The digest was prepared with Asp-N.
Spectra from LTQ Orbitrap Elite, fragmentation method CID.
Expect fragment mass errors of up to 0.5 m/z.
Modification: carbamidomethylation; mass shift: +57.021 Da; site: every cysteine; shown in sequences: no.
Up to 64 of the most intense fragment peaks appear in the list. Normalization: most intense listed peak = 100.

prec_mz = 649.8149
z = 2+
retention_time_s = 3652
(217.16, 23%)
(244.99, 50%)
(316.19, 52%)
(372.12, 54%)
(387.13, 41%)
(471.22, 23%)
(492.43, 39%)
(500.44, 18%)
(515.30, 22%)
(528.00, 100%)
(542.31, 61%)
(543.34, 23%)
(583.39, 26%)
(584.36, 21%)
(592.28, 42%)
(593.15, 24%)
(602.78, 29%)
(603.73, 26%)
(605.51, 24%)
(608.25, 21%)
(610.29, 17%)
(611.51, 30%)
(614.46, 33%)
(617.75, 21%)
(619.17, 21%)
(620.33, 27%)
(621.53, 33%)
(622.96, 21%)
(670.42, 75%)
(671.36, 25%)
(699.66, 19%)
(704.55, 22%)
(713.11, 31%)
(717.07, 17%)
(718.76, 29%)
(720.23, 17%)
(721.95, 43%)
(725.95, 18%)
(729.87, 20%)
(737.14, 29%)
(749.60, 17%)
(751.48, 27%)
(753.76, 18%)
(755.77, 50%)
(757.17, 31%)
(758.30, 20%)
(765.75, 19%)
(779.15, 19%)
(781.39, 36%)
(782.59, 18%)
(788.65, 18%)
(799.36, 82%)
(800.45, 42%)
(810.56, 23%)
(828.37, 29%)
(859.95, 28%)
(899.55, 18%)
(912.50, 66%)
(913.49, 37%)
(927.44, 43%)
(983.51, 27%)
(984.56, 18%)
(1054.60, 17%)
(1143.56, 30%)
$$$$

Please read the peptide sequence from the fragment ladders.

At charge 2+, a precursor m/z of 649.8149 gives a neutral mass of 1297.615 Da.

y ladder, read from the C-terminal end, beginning with water plus a proton (19.018):
y(n) 372.12: +353.10 = an unread stretch
y(n) 471.22: +99.10 = V
y(n) 542.31: +71.09 = A
y(n) 670.42: +128.11 = K/Q
y(n) 799.36: +128.94 = E
y(n) 912.50: +113.14 = L/I
y(n) 983.51: +71.01 = A
y(n) 1054.60: +71.09 = A
The gap from the last y ion to the whole peptide (MH+) is 244.02, which corresponds to possibly D + E, or F + P, or L/I + M, or M(+15.99) + P (order not shown)

b series (read from the N-terminus; start 1.007, a proton):
b2 244.99: +243.98 = possibly D + E, or F + P, or L/I + M, or M(+15.99) + P (order not shown)
b3 316.19: +71.20 = A
b4 387.13: +70.94 = A
b(n) 828.37: +441.24 = an unread stretch
b(n) 927.44: +99.07 = V
b(n) 1143.56: +216.12 = possibly D + T, or E + S (order not shown)
How far from the last b ion to MH+ minus water? 137.05 = H

So far the sequence reads {243.98}AALE(K/Q)AV{216.12}H, with masses in place of the unread parts. Leu and Ile weigh the same, so both are written L.

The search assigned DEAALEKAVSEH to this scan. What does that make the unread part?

- DE: calculated 244.070, observed 243.98
- SE: calculated 216.075, observed 216.12
Whole peptide: calculated 1297.615 Da, measured 1297.615.

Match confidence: 0.99
Annotation: y3 372.12 | y4 471.22 | y5 542.31 | y6 670.42 | y7 799.36 | y8 912.50 | y9 983.51 | y9 2+ 492.43 | y10 1054.60 | y10 2+ 528.00 | y11 2+ 592.28 | b2 244.99 | b3 316.19 | b4 387.13 | b8 828.37 | b9 927.44 | b11 1143.56 | a2 217.16 | y5 13C 543.34 | y6 13C 671.36 | y7 13C 800.45 | y8 13C 913.49 | y9 13C 984.56